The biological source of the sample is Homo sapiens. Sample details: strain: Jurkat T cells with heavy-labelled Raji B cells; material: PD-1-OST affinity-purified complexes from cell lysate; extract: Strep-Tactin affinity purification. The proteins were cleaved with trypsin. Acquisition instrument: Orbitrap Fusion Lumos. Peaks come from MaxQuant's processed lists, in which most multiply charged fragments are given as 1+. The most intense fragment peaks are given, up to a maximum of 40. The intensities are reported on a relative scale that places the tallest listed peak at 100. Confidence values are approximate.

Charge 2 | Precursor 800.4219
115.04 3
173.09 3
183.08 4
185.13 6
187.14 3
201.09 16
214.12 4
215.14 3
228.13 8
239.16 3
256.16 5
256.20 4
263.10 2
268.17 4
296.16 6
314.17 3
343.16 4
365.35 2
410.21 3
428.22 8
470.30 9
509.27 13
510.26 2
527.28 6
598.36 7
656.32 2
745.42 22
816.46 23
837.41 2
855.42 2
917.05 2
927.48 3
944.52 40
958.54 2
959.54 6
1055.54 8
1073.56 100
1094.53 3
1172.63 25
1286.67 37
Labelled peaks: 173.09 [a2+]; 183.08 [b2-H2O+]; 185.13 [y1+]; 187.14 [int(TI-CO)]; 201.09 [b2+]; 214.12 [int(NV)]; 215.14 [int(TI)]; 228.13 [int(IN)]; 256.16 [y2+]; 296.16 [b3-H2O+]; 314.17 [b3+]; 343.16 [int(NVE)]; 410.21 [b4-H2O+]; 428.22 [b4+]; 470.30 [y4+]; 509.27 [b5-H2O+]; 510.26 [b5-NH3+]; 527.28 [b5+]; 598.36 [y5+]; 745.42 [y6+]; 816.46 [y7+]; 837.41 [b8-H2O+]; 855.42 [b8+]; 944.52 [y8+]; 1073.56 [y9+]; 1172.63 [y10+]; 1286.67 [y11+]
Interpretation: EAINVEQAFQTIAR(+10)
Match probability: 0.99
Elemental formula: C63[13C]6H112N16[15N]4O23
Error: +0.0 ppm
Explained intensity: 89%
Backbone bonds with an ion: 11 of 13
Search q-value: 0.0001
Measured neutral mass: 1598.829 Da